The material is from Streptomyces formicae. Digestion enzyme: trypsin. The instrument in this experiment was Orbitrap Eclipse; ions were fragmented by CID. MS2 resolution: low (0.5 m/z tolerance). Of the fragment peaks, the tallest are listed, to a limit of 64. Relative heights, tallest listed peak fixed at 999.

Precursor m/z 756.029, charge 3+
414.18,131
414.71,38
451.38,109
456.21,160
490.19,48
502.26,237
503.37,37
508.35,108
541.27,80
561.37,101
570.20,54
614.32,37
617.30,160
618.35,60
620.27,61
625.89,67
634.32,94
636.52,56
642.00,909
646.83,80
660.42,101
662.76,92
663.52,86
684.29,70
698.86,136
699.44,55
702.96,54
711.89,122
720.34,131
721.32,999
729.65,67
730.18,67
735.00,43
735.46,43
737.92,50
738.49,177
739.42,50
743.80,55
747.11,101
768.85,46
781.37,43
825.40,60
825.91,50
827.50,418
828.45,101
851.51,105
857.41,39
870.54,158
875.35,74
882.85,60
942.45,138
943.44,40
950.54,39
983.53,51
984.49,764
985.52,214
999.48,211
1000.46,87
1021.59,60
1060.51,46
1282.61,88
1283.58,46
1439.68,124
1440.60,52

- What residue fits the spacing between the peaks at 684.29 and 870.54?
  The gap amounts to 186.25; the matching residue is tryptophan (W) at residue mass 186.08.

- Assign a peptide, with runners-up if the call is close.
  [TMTpro]-YDTWNPWGDPIDPTER (confidence 99%)

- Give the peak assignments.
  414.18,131 [y7^2]
414.71,38 [n/a]
451.38,109 [n/a]
456.21,160 [n/a]
490.19,48 [n/a]
502.26,237 [y4]
503.37,37 [y4 M+1]
508.35,108 [n/a]
541.27,80 [n/a]
561.37,101 [n/a]
570.20,54 [n/a]
614.32,37 [n/a]
617.30,160 [y5]
618.35,60 [y5 M+1]
620.27,61 [n/a]
625.89,67 [n/a]
634.32,94 [b7^2]
636.52,56 [n/a]
642.00,909 [y11^2]
646.83,80 [n/a]
660.42,101 [n/a]
662.76,92 [b8^2]
663.52,86 [n/a]
684.29,70 [b3]
698.86,136 [y12^2]
699.44,55 [n/a]
702.96,54 [n/a]
711.89,122 [n/a]
720.34,131 [b9^2]
721.32,999 [n/a]
729.65,67 [n/a]
730.18,67 [n/a]
735.00,43 [n/a]
735.46,43 [n/a]
737.92,50 [n/a]
738.49,177 [n/a]
739.42,50 [n/a]
743.80,55 [n/a]
747.11,101 [n/a]
768.85,46 [b10^2]
781.37,43 [n/a]
825.40,60 [b11^2]
825.91,50 [n/a]
827.50,418 [y7]
828.45,101 [y7 M+1]
851.51,105 [n/a]
857.41,39 [n/a]
870.54,158 [b4]
875.35,74 [n/a]
882.85,60 [b12^2]
942.45,138 [y8]
943.44,40 [y8 M+1]
950.54,39 [n/a]
983.53,51 [n/a]
984.49,764 [b5]
985.52,214 [b5 M+1]
999.48,211 [y9]
1000.46,87 [y9 M+1]
1021.59,60 [n/a]
1060.51,46 [n/a]
1282.61,88 [y11]
1283.58,46 [y11 M+1]
1439.68,124 [b9]
1440.60,52 [b9 M+1]

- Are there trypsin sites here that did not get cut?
  Zero missed sites.